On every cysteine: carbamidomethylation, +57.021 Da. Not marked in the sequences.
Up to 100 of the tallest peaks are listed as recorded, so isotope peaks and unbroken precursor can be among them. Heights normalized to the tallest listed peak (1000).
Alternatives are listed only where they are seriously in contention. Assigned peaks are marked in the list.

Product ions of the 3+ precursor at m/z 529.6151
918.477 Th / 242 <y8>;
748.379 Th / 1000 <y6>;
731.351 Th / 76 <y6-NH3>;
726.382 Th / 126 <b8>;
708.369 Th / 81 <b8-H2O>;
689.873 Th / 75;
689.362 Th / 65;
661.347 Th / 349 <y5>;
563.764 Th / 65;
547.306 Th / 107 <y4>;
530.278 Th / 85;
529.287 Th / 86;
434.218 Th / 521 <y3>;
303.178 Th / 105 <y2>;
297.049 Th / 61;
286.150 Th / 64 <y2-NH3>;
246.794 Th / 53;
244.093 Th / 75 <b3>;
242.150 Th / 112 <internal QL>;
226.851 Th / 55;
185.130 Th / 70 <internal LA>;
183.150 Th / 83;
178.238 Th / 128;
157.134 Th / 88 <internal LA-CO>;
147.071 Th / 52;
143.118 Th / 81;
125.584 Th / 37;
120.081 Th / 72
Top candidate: GGEQLAIGISNLMQR [99%]
Mods: none
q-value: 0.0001
Species: Trichoplusia ni
Observed mass: 1585.823 Da
Stretches of unproven order: G1-E3, Q4-I7, Q14-R15

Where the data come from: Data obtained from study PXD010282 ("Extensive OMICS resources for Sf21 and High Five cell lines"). The study covers Spodoptera frugiperda and Trichoplusia ni. Sample conditions: strain: High Five; material: cells; extract: tryptic peptides, high pH reversed-phase prefractionated; method: MaxQuant Andromeda peak list, HCD FTMS. The enzyme used for digestion was trypsin. Fragment peaks have been charge-reduced to 1+ wherever their charge could be determined.